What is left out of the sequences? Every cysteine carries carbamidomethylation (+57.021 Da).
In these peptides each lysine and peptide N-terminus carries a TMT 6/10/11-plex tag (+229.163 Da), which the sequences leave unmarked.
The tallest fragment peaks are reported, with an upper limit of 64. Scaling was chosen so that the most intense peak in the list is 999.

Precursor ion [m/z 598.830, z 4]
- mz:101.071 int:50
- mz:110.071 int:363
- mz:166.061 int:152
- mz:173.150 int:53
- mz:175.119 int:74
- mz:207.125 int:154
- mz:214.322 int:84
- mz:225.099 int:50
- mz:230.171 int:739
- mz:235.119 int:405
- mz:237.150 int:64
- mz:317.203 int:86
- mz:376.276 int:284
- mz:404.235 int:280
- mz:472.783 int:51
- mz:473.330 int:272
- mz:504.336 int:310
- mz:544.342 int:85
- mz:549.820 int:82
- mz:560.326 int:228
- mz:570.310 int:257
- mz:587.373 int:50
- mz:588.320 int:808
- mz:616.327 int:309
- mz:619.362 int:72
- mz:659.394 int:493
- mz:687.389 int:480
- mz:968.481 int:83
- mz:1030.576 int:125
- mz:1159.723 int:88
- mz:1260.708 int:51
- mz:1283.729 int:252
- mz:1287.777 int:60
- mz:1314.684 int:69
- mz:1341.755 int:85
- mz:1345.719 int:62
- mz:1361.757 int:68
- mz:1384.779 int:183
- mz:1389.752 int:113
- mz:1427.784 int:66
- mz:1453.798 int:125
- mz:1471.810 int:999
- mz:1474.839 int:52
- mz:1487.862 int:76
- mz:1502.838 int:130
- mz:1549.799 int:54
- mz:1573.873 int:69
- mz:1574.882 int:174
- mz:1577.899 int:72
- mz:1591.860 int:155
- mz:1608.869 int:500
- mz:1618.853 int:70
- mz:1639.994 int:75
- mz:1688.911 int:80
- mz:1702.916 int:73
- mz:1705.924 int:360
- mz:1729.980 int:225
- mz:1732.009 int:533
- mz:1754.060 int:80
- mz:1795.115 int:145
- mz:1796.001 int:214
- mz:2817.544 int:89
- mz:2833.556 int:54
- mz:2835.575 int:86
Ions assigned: y1 = 376.28; y3 = 504.34; y4 = 619.36; y8 = 1030.58; y10 = 1283.73; y11 = 1384.78; y12 = 1471.81; y13 = 1608.87; y14 = 1705.92; b1 = 317.20; b2 = 404.24; b4 = 588.32; b5 = 687.39; y12-H2O = 1453.80; b4-H2O = 570.31; b11-NH3 = 1345.72; a4 = 560.33; a5 = 659.39; internal PH-CO = 207.13; internal HS = 225.10; internal PH = 235.12; Q immonium = 101.07; H immonium = 110.07; whole tag = 230.17
Call: SSPSVPHSTPRPVSQDGAK
How sure: 99%
Alternatives: none in contention
Elemental formula: C97[13C]8H172N28[15N]2O33 | Calculated mass: 2391.2912 Da | Bond coverage: 12 of 18 | Protein: Neuronal tyrosine-phosphorylated phosphoinositide-3-kinase adapter 2 (NYAP2, Q9P242) | Measured neutral mass: 2391.291 Da

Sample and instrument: Sample species: Homo sapiens. Conditions of this sample: strain: iPSC line with NKX2-1 GFP and SFTPC tdTomato reporters; material: iPSC-derived alveolar epithelial type 2 cells; genotype: doxycycline-inducible KRAS G12D in AAVS1; extract: whole proteome; tmt mix: doxycycline vs vehicle. The peptides come from proteins digested with trypsin. The measurements were made on Q Exactive HF-X. Fragment peaks have been charge-reduced to 1+ wherever their charge could be determined.